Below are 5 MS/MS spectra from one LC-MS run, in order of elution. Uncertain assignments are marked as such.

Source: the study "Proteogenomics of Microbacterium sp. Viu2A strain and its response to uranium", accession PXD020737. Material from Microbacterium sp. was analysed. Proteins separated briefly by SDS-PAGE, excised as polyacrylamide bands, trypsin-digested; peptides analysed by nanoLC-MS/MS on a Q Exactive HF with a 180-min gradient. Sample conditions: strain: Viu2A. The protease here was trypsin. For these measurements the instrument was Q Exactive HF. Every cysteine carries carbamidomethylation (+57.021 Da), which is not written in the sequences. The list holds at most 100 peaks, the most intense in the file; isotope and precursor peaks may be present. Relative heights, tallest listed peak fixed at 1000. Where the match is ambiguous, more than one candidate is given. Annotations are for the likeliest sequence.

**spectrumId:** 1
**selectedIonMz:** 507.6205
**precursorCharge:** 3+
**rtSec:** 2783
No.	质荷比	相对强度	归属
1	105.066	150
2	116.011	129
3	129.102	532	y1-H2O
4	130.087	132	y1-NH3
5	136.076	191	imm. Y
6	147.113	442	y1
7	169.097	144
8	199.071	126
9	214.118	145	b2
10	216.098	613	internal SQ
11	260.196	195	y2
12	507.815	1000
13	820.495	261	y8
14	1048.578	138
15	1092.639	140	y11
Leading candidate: VNSQSGKGGVAYLLK (probable)

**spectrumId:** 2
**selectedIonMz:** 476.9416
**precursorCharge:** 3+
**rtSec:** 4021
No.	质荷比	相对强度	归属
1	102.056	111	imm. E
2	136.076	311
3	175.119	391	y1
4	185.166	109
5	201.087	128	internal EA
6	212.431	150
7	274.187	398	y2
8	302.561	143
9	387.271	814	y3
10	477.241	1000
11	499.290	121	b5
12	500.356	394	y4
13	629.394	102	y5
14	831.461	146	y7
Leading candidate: GKLEAVSDEILVR (confident)

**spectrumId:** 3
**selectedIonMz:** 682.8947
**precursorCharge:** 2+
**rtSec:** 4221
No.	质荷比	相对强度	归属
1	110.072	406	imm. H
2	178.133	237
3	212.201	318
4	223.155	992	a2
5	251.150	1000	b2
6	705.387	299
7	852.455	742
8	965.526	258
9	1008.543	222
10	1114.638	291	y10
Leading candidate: HLPVETISVELK (possible)

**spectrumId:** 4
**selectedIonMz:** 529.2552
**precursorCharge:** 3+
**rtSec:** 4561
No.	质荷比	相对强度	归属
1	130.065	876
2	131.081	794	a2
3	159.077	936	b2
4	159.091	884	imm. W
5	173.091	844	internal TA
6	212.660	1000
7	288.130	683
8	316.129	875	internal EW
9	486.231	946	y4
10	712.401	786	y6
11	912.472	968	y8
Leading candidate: GTAEWEAELLDSHK (probable)

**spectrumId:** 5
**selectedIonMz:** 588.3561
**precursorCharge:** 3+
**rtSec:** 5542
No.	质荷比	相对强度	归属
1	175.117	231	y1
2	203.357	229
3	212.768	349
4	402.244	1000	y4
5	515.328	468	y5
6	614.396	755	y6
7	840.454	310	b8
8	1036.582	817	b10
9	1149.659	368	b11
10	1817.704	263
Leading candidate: VEVLRGDAPVLVIGLGR (probable)